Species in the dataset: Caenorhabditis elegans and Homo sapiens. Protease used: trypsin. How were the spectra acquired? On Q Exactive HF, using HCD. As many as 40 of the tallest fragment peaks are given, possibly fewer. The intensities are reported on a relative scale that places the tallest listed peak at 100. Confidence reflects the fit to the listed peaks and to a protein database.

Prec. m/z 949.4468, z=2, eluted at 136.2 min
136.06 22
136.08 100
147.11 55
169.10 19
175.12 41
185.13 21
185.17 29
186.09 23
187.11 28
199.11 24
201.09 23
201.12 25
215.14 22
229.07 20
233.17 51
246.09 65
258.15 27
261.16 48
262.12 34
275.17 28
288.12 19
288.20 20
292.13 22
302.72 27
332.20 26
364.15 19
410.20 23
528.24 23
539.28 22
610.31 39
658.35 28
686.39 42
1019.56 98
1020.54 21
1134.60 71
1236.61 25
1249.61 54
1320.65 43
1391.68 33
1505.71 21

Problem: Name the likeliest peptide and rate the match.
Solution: MNFNAADN[Deamidated]GYLGLNNLR
Probability: 98%
Runners-up: none

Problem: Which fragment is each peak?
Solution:
175.12  y1
288.20  y2
686.39  y6
1019.56  y9
1134.60  y10
1249.61  y11
1320.65  y12
1391.68  y13
1505.71  y14
246.09  b2
229.07  b2-NH3
186.09  int NA
262.12  int NF
136.08  immonium Y

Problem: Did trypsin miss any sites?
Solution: No missed cleavages.

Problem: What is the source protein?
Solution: Acyl-coenzyme A oxidase acox-1.2 (acox-1.2, O62137, Caenorhabditis elegans), residues 241 to 257.